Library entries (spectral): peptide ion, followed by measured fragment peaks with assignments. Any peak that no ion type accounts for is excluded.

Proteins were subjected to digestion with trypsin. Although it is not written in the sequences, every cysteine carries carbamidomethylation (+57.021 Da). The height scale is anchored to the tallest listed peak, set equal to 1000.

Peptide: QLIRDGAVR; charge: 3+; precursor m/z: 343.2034
m/z 86.0952 (I 153) <immonium L/I>
m/z 175.1185 (I 161) <y1>
m/z 225.1286 (I 74) <y6^3>
m/z 247.6537 (I 69) <b4-17^2>
m/z 274.1879 (I 165) <y2>
m/z 329.1571 (I 98) <RDG internal>
m/z 337.2215 (I 243) <b3-18>
m/z 345.2211 (I 201) <y3>
m/z 384.7284 (I 113) <y7-18^2>
m/z 385.2270 (I 138) <y4-17>
m/z 402.2425 (I 383) <y4>
m/z 494.3119 (I 124) <b4-17>
m/z 499.2649 (I 118) <y5-18>
m/z 517.2768 (I 300) <y5>
m/z 608.3541 (I 124) <b5-18>
m/z 655.3600 (I 263) <y6-18>
m/z 656.3531 (I 62) <y6-17>
m/z 666.3500 (I 87) <b6-17>
m/z 673.3618 (I 830) <y6>
m/z 737.4013 (I 75) <b7-17>
m/z 786.4461 (I 555) <y7>
m/z 899.5403 (I 303) <y8>
m/z 1027.5903 (I 1000) <precursor>
Posterior probability: 99%

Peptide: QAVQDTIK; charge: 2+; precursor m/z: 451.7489
m/z 84.0820 (I 98) <immonium K-17>
m/z 86.0960 (I 82) <immonium L/I>
m/z 101.0712 (I 82) <a1>
m/z 130.0869 (I 131) <y1-17>
m/z 172.1059 (I 117) <a2>
m/z 182.0905 (I 170) <b2-18>
m/z 200.1027 (I 131) <b2>
m/z 260.1930 (I 115) <y2>
m/z 281.1572 (I 98) <b3-18>
m/z 282.1494 (I 180) <b3-17>
m/z 299.1694 (I 149) <b3>
m/z 343.6856 (I 75) <y6-17^2>
m/z 361.2399 (I 286) <y3>
m/z 409.2195 (I 115) <b4-18>
m/z 476.2780 (I 267) <y4>
m/z 524.2378 (I 182) <b5-18>
m/z 586.3184 (I 196) <y5-18>
m/z 587.3064 (I 565) <y5-17>
m/z 604.3338 (I 1000) <y5>
m/z 625.2889 (I 280) <b6-18>
m/z 703.4008 (I 638) <y6>
m/z 738.3722 (I 196) <b7-18>
m/z 774.4383 (I 229) <y7>
Posterior probability: 99%